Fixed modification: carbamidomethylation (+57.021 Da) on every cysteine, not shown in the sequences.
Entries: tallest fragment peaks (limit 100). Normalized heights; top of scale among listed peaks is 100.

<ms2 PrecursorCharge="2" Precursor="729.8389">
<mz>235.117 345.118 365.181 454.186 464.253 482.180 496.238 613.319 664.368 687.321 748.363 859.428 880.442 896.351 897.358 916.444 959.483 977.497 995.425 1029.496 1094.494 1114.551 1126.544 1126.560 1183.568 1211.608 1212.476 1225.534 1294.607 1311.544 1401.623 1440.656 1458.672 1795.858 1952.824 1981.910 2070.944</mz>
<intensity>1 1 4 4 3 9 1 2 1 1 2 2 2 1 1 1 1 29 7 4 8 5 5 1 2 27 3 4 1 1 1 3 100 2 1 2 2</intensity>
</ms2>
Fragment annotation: y3 +MSK at 365.181; y4 +V at 464.253; y6 +TV at 664.368; y8 +SE at 880.442; y9 +P at 977.497; y10 +H at 1114.551; y11 +P at 1211.608; b3 +SCP at 345.118; b4 +H at 482.180; b8 at 896.351; b9 +V at 995.425; b10 +V at 1094.494; b11 +M at 1225.534; y9-H2O at 959.483; a4 at 454.186; parent at 1458.672; internal PH at 235.117; internal PSETVV at 613.319; b8 13C at 897.358
Proposed peptide: SCPHPSETVVMSK, high
Modifications: only the fixed ones
Mass error: -0.7 ppm
Share of listed intensity explained: 85%
Bond coverage: 9 of 12
Protein's organism: Mus musculus
Observed mass: 1457.663 Da
Order not shown by the fragments: S1-C2, S6-E7, S12-K13

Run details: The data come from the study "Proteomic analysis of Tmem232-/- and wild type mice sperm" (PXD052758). Species of origin: Mus musculus. The study asks how loss of the transmembrane protein TMEM232 causes immotile, malformed sperm and male infertility in mice. Sperm from caudal epididymides of three Tmem232 knockout and three wild-type adult mice were compared by TMT-labelled quantitative proteomics. Proteins were cut into peptides with trypsin. The spectra were recorded on timsTOF Pro. The peak lists were processed by MaxQuant, which moves fragments of known charge to their 1+ m/z.